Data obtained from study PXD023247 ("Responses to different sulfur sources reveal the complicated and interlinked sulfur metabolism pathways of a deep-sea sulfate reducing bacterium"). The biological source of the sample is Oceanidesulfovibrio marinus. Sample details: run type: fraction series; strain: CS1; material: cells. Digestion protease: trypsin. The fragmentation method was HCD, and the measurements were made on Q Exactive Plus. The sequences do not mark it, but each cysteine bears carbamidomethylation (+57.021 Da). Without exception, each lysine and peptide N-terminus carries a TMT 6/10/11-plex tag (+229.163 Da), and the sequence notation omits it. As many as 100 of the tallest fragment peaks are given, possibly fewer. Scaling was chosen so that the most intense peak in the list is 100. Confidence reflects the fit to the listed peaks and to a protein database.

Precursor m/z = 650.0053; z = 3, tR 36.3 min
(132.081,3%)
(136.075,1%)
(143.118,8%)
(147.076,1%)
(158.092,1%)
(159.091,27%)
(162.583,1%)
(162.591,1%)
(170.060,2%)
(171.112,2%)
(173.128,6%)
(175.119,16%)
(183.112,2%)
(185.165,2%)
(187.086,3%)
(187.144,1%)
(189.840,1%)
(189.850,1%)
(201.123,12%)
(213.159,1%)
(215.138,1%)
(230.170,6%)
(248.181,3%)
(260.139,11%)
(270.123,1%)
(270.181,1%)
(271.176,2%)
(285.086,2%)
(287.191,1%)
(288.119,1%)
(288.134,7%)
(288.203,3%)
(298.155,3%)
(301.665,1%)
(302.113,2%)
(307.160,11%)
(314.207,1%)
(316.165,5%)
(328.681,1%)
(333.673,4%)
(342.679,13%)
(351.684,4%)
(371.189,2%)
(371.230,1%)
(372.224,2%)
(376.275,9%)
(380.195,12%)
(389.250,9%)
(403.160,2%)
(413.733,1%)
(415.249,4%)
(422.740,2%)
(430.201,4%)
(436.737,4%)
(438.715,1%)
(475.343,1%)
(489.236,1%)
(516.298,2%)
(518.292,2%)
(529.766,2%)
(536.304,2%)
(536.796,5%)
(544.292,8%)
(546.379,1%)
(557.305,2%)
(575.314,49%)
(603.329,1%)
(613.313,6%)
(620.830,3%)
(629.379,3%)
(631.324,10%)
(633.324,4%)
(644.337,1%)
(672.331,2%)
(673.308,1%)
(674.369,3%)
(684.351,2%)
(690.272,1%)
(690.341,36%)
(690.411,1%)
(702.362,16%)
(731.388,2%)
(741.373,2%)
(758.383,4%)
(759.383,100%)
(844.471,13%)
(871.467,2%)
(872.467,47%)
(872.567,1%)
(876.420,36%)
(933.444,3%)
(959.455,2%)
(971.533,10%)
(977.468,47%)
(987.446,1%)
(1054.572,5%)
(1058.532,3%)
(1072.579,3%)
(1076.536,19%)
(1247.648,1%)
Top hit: GQESAGIVTWDGETIR
Reliability: confident
Chemical formula: C81[13C]4H135N22[15N]O29 | Bonds covered: 15 of 15 | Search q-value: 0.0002 | Protein: Amidophosphoribosyltransferase (purF, A0A6P1ZEC1) | Location: 32-47 | Measured neutral mass: 1946.994 Da | Residues whose order the peaks leave open: none
Fragment annotation:
- internal GI-CO, 143.118
- y1-NH3, 158.092
- immonium W, 159.091
- internal GI, 171.112
- internal VT-CO, 173.128
- y1, 175.119
- internal VT-H2O, 183.112
- internal IV-CO, 185.165
- internal TI-CO, 187.144
- internal VT, 201.123
- internal IV, 213.159
- internal TI, 215.138
- whole tag, 230.170
- internal TW-CO, 260.139
- internal TW-H2O, 270.123
- internal GIV, 270.181
- y2-NH3, 271.176
- b1, 287.191
- internal ESA, 288.119
- internal TW, 288.134
- y2, 288.203
- internal WD, 302.113
- internal IVT, 314.207
- internal GIVT, 371.230
- y3-NH3, 372.224
- y3, 389.250
- internal TWD, 403.160
- b2, 415.249
- y7-NH3²⁺, 430.201
- y7²⁺, 438.715
- y8²⁺, 489.236
- a3, 516.298
- y4, 518.292
- y9-H2O²⁺, 529.766
- b3, 544.292
- y5-H2O, 557.305
- y5, 575.314
- a4, 603.329
- b4-H2O, 613.313
- b4, 631.324
- y6-H2O, 672.331
- y6-NH3, 673.308
- a5, 674.369
- b5-H2O, 684.351
- y6, 690.341
- b5, 702.362
- a6, 731.388
- b6-H2O, 741.373
- b6, 759.383
- a7, 844.471
- b7, 872.467
- y7, 876.420
- y8-H2O, 959.455
- b8, 971.533
- y8, 977.468
- b9-H2O, 1054.572
- y9-H2O, 1058.532
- b9, 1072.579
- y9, 1076.536